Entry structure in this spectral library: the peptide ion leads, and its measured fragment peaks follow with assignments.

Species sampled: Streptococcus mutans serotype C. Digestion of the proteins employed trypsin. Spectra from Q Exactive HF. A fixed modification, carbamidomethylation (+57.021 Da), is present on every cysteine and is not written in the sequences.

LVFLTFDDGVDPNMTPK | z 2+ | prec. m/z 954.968
136.076 20
147.113 12 y1
185.165 51 a2
201.122 11
212.103 8 int(PN)
213.160 78 b2
215.139 7 int(LT)
217.268 14
217.293 11
221.129 7
233.165 24 int(FL-CO)
244.165 31 y2
261.160 18 int(FL)
286.140 18
303.661 16
315.208 18
343.143 7 int(PNM)
344.195 24 int(FLT-H2O)
345.214 13 y3
357.249 8
360.228 44 b3
362.207 16 int(FLT)
371.228 7
426.183 6
444.192 18 int(PNMT)
669.333 7 y6-H2O
687.349 100 y6
719.392 6
802.380 23 y7
904.472 13
958.460 20 y9
1073.485 15 y10
1188.509 18 y11
1236.578 8
1335.590 18 y12
1399.643 14
1436.621 20 y13
1437.663 12
1438.632 6
1512.722 7
P(correct): 0.90

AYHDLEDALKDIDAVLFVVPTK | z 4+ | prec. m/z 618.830
215.822 17
215.849 35
219.150 7 int(FV-CO)
233.166 8 int(LF-CO)
247.144 7 int(FV)
248.160 7 y2
261.160 9 int(LF)
327.202 7 y3-H2O
345.213 100 y3
372.168 17 b3
444.281 34 y4
487.191 8 b4
543.351 22 y5
600.280 7 b5
606.329 6
636.295 9 b11++
678.837 6
690.418 37 y6
710.344 6
729.321 6 b6
803.504 25 y7
844.342 6 b7
915.378 22 b8
1028.468 22 b9
P(correct): 0.99

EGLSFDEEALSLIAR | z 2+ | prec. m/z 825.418
120.081 66 imm F
129.103 36
136.075 64
175.119 18 y1
183.113 16 int(LS-H2O)
185.165 14
187.072 36 b2
196.145 11
197.129 13
201.123 13 int(LS)
217.247 76
245.077 18 int(DE)
251.103 20
254.150 17
279.099 18
282.146 12 b3-H2O
300.157 14 b3
303.679 54
359.240 15 y3
369.175 13 b4-H2O
559.354 23 y5
657.356 15
672.439 20 y6
703.373 20
743.476 47 y7
818.402 56
864.491 13
872.523 19 y8
917.465 41
1001.562 50 y9
1116.581 100 y10
1263.648 48 y11
1350.684 65 y12
1405.689 14
P(correct): 0.90